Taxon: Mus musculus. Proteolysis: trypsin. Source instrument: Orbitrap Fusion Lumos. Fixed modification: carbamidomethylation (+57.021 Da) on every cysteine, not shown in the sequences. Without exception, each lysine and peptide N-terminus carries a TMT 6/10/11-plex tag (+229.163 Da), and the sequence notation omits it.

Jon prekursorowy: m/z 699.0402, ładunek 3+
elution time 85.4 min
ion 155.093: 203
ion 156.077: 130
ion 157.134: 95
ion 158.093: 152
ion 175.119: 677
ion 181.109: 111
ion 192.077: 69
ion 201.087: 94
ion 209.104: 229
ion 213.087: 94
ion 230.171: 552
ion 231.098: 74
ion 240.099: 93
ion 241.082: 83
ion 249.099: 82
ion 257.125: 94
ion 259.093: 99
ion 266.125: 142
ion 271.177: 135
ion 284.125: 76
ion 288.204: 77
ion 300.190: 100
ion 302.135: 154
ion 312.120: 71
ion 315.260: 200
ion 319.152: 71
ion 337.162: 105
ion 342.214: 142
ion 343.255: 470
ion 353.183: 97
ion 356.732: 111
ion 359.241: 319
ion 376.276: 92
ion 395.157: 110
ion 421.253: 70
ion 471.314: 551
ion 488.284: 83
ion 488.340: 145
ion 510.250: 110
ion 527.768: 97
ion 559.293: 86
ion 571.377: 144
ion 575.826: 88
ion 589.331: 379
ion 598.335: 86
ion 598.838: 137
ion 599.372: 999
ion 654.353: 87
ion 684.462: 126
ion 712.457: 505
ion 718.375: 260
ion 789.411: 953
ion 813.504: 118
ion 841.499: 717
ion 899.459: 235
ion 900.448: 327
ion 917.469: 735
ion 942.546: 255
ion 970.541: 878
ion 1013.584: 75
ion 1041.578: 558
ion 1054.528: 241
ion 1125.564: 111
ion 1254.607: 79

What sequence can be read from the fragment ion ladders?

Precursor m/z = 699.0402, charge = 3+, neutral mass = 2094.099 Da.

Starting from water plus a proton (19.018), the y series reads from the C-terminus:
y1 175.119: +156.101 = R
y2 288.204: +113.085 = L/I
y3 359.241: +71.037 = A
y4 488.284: +129.043 = E
y5 589.331: +101.047 = T
y6 718.375: +129.044 = E
y7 789.411: +71.036 = A
y8 917.469: +128.058 = Q
y9 1054.528: +137.059 = H
y10 1125.564: +71.036 = A
y11 1254.607: +129.043 = E
Intact peptide (MH+) less the final y ion: 840.50 = a stretch that the mass alone does not identify

Stepping through the b ions from the N-terminus, beginning from a proton (1.007):
b1 343.255: +342.248 = L/I with the terminal +229.16
b2 471.314: +128.059 = Q
b3 599.372: +128.058 = Q
b4 712.457: +113.085 = L/I
b5 841.499: +129.042 = E
b6 970.541: +129.042 = E
b7 1041.578: +71.037 = A

Match = IQQLEEAHQAETEALR, mass (calc.) = 2094.091 Da. The ladders do not distinguish L from I.

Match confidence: very strong
Identified fragments: 175.119 [y(1)], 288.204 [y(2)], 359.241 [y(3)], 488.284 [y(4)], 589.331 [y(5)], 718.375 [y(6)], 789.411 [y(7)], 917.469 [y(8)], 1054.528 [y(9)], 527.768 [y(9) 2+], 1125.564 [y(10)], 1254.607 [y(11)], 343.255 [b(1)], 471.314 [b(2)], 599.372 [b(3)], 712.457 [b(4)], 841.499 [b(5)], 970.541 [b(6)], 1041.578 [b(7)], 158.093 [y(1)-NH3], 271.177 [y(2)-NH3], 342.214 [y(3)-NH3], 899.459 [y(8)-H2O], 900.448 [y(8)-NH3], 315.260 [a(1)], 571.377 [a(3)], 684.462 [a(4)], 813.504 [a(5)], 942.546 [a(6)], 1013.584 [a(7)], 181.109 [internal AH-CO], 201.087 [internal EA], 209.104 [internal AH], 213.087 [internal ET-H2O], 231.098 [internal ET], 241.082 [internal EE-H2O], 257.125 [internal QQ], 259.093 [internal EE], 266.125 [internal HQ], 284.125 [internal AET-H2O], 302.135 [internal AET], 337.162 [internal AHQ], 230.171 [intact tag]